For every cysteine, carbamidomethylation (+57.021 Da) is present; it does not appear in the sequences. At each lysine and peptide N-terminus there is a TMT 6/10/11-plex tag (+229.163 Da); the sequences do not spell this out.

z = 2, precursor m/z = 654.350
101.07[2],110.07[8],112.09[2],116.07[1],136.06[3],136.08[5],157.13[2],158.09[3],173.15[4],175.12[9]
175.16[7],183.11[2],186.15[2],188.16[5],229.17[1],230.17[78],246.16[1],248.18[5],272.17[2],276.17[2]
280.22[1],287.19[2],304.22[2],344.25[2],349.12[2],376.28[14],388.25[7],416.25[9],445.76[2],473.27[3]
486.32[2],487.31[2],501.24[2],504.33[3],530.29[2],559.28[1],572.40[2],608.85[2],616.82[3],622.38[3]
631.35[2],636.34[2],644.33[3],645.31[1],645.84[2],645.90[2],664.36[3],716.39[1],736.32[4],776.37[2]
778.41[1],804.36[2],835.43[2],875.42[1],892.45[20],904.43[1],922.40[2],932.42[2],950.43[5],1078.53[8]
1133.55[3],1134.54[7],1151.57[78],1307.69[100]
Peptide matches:
1. WGGNCQK | 99%
Chemical formula: C51[13C]8H92N14[15N]2O15S
Bond coverage: 6 of 6
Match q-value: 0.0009
Source protein: Carbonic anhydrase 4 (CA4, P22748)
Location: 42-48
Labelled peaks:
m/z 376.28: y1
m/z 504.33: y2
m/z 664.36: y3
m/z 778.41: y4
m/z 835.43: y5
m/z 892.45: y6
m/z 416.25: b1
m/z 473.27: b2
m/z 530.29: b3
m/z 644.33: b4
m/z 804.36: b5
m/z 932.42: b6
m/z 487.31: y2-NH3
m/z 875.42: y6-NH3
m/z 388.25: a1
m/z 776.37: a5
m/z 904.43: a6
m/z 645.84: precursor-NH3(2+)
m/z 1307.69: precursor
m/z 101.07: immonium Q
m/z 230.17: tag ion

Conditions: Sample from Homo sapiens. Conditions of this sample: material: esophageal biopsy; multiplexed: Barrett's esophagus, paired adjacent normal and non-Barrett's control biopsies. Cleaved with trypsin. The mass spectrometer used for acquisition was Q Exactive HF-X. Processing: isotope clusters collapsed and converted to charge 1; other peaks left as measured.